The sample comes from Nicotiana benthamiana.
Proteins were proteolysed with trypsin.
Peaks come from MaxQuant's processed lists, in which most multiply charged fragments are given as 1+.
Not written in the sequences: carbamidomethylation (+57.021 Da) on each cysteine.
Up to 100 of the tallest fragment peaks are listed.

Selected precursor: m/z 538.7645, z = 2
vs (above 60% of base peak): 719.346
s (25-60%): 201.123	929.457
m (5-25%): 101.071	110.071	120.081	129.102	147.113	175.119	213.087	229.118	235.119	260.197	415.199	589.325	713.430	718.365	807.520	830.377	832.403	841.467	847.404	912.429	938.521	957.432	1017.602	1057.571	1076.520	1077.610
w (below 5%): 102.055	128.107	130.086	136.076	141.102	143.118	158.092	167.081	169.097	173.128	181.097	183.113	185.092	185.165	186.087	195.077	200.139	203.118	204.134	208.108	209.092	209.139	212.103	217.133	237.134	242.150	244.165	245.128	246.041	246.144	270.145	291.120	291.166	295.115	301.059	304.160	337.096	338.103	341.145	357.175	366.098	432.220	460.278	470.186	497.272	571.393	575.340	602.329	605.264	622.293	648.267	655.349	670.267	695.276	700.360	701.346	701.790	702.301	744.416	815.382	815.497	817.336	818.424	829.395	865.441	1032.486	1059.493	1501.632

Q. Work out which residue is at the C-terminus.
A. Lysine (K).

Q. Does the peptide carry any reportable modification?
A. No modification to report.

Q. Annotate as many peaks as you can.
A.
147.11	y1
260.20	y2
460.28	y4
718.37	y6
832.40	y7
929.46	y8
245.13	b2
817.34	b7
129.10	y1-H2O
130.09	y1-NH3
815.38	y7-NH3
912.43	y8-NH3
217.13	a2
1076.52	prec
341.15	internal PNE
470.19	internal PNEE
670.27	internal PNEEAE
102.06	E immonium
120.08	F immonium

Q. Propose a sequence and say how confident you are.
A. FPNEEAEIK, probability 99%

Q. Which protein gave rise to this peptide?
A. Myosin type-2 heavy chain 1-like (LOC104215308, A0A1U7VNB5, Nicotiana sylvestris), residues 518 to 526 (shared; other genes: 1).